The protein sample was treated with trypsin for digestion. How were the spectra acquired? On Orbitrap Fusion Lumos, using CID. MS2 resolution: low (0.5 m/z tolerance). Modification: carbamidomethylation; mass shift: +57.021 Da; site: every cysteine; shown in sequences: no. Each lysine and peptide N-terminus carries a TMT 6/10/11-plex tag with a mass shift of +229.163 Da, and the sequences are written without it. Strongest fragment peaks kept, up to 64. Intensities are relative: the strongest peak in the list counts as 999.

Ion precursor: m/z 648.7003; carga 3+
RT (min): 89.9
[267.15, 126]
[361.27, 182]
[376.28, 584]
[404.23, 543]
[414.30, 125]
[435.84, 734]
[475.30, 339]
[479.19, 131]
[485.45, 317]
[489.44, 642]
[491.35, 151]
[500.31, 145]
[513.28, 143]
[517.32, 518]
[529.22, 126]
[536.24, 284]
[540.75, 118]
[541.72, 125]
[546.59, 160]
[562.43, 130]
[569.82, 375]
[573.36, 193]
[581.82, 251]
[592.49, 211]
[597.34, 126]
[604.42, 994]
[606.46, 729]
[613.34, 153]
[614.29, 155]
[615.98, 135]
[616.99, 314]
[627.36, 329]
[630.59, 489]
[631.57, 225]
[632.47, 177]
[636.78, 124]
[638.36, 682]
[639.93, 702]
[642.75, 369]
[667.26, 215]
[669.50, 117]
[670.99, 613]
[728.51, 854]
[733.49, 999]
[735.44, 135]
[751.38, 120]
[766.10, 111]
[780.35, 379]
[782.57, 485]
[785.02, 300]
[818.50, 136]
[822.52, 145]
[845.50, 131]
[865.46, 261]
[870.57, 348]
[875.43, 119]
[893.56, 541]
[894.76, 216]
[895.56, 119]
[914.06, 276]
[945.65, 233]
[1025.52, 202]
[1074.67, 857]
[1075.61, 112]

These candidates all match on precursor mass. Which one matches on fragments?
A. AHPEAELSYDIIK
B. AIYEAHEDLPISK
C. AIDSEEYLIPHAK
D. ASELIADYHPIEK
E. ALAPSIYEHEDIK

E, i.e. ALAPSIYEHEDIK.

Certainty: 99%
Identified fragments:
733.49,y4
604.42,y3
1074.67,b8
728.51,b11^2
435.84,y5^2
606.46,b9^2
638.36,y8^2
489.44,y2
670.99,b10^2
376.28,y1
782.57,b6
642.75,precursor-H2O^3
870.57,y5
485.45,b3
785.02,b12^2
581.82,y7^2
945.65,b7
500.31,y6^2
822.52,y12^2
597.34,b9-H2O^2
414.30,b2
669.50,b5
1075.61,b8+i
766.10,y11^2